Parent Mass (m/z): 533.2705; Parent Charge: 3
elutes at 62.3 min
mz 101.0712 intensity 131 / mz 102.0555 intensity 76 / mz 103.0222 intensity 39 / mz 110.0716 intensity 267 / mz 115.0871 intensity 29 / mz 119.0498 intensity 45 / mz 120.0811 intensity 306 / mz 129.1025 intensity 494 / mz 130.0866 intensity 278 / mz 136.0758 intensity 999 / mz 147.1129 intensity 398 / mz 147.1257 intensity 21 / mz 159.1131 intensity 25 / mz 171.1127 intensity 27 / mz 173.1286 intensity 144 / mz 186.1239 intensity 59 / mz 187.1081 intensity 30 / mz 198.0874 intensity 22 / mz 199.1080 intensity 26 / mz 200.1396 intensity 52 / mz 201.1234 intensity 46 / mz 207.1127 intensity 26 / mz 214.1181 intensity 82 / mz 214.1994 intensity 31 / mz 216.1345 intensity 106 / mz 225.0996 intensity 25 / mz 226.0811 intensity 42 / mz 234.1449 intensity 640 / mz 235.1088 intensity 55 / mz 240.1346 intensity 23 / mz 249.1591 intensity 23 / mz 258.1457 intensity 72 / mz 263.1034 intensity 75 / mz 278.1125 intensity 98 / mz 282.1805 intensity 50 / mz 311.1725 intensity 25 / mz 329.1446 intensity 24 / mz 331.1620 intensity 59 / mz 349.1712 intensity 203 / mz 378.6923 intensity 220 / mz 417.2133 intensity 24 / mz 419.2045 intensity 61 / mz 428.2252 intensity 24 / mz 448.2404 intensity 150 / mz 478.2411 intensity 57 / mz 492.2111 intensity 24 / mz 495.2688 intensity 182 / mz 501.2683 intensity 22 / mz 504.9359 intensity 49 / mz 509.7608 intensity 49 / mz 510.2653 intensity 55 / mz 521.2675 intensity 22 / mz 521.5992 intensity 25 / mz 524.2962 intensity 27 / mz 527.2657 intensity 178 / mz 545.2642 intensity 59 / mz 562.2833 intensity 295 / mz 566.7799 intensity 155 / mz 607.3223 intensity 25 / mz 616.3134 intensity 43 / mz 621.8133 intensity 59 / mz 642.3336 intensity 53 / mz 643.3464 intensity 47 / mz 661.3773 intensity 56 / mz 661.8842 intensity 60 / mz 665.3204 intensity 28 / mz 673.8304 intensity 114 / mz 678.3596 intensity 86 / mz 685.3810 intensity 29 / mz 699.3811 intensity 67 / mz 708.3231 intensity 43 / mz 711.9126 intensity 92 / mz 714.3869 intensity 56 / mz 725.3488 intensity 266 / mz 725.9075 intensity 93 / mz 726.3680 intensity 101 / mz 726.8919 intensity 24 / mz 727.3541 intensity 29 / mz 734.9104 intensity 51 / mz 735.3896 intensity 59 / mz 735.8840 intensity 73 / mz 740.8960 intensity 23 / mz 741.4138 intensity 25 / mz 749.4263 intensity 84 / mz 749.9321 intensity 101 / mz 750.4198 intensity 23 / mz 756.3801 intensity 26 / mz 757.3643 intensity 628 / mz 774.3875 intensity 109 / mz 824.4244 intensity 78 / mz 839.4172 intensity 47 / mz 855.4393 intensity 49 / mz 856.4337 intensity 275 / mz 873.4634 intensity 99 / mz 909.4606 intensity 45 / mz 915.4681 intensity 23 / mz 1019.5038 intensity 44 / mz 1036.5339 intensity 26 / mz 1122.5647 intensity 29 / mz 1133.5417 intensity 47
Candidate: QNLRFDVYNVDSK
Posterior probability: 0.99
Runners-up: none
PTMs: none | Elemental formula: C70H108N20O23 | Cleavages seen: 9 of 12 | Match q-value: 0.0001 | Protein match: Copine-9 (Cpne9, Q1RLL3) | Residues: 81-93 | Observed mass: 1596.790 Da | Order not fixed by the main ion series: Q1-N2, R4-D6
Explained peaks: 147.1129: y1 +K, 234.1449: y2 +S, 349.1712: y3 +D, 448.2404: y4 +V, 562.2833: y5 +N, 725.3488: y6 +Y, 824.4244: y7 +V, 621.8133: y10++ +RFD, 678.3596: y11++ +L, 774.3875: b6, 873.4634: b7 +V, 1036.5339: b8 +Y, 129.1025: y1-H2O, 130.0866: y1-NH3, 216.1345: y2-H2O, 331.1620: y3-H2O, 545.2642: y5-NH3, 708.3231: y6-NH3, 726.3680: y12-H2O++, 225.0996: b2-H2O, 226.0811: b2-NH3, 495.2688: b4-NH3, 642.3336: b5-NH3, 756.3801: b6-H2O, 757.3643: b6-NH3, 378.6923: b6-H2O++, 855.4393: b7-H2O, 856.4337: b7-NH3, 428.2252: b7-H2O++, 1019.5038: b8-NH3, 509.7608: b8-H2O++, 1133.5417: b9-NH3, 566.7799: b9-H2O++, 616.3134: b10-H2O++, 673.8304: b11-H2O++, 101.0712: a1, 527.2657: parent-H2O+++, 186.1239: NV-CO internal, 214.1181: NV internal, 235.1088: FD-CO internal, 263.1034: FD internal, 278.1125: YN internal, 329.1446: NVD internal, 419.2045: RFD internal, 492.2111: DVYN internal, 120.0811: imm. F, 136.0758: imm. Y, 510.2653: b8-H2O++ isotope

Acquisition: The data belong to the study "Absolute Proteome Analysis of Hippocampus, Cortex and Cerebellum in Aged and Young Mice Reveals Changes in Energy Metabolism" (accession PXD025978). The analysed material came from Mus musculus. Conditions of this sample: strain: C57BL/10J; extract: SDS lysate, MED FASP LysC and trypsin digest. Digestion enzyme: trypsin. Peptides were fragmented with HCD and the spectra were recorded on Q Exactive HF.